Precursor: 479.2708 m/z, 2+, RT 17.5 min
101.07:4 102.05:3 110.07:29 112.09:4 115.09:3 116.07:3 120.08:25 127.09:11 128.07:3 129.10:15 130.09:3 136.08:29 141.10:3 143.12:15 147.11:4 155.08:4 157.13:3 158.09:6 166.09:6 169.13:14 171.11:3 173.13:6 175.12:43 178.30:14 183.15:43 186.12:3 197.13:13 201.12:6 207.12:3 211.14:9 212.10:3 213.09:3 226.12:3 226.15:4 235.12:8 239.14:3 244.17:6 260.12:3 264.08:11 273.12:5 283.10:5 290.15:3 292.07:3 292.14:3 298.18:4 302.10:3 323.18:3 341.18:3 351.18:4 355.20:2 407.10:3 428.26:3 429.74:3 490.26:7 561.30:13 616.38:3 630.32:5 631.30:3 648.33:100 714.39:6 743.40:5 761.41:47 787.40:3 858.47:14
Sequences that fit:
#1 VPISATVDR | 0.99
Mods: none; Calculated mass: 956.5291 Da; Mass error: -2.1 ppm; Share of listed intensity explained: 57%; Taxon: Scylla paramamosain; Neutral mass: 956.527 Da; Cleavage: one end was not made by the enzyme
Labelled peaks:
175.12: y_1
290.15: y_2
490.26: y_4
561.30: y_5
648.33: y_6
761.41: y_7
858.47: y_8
429.74: y_8 2+
197.13: b_2
158.09: y_1-NH3
273.12: y_2-NH3
630.32: y_6-H2O
631.30: y_6-NH3
743.40: y_7-H2O
169.13: a_2
173.13: int IS-CO
183.15: int PI-CO
201.12: int IS
211.14: int PI
260.12: int SAT
298.18: int PIS
112.09: imm(R-NH3)

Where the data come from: The origin of the sample is Scylla paramamosain. Gill proteins extracted with 8 M urea and sonication, cleaned up, separated by SDS-PAGE in five fractions, in-gel trypsin digestion, fractions pooled; C18 nanoLC with 194 min gradient on Orbitrap Fusion Lumos, DDA HCD; MaxQuant LFQ. Proteolytic enzyme: trypsin. Run on Orbitrap Fusion Lumos, fragmented with HCD.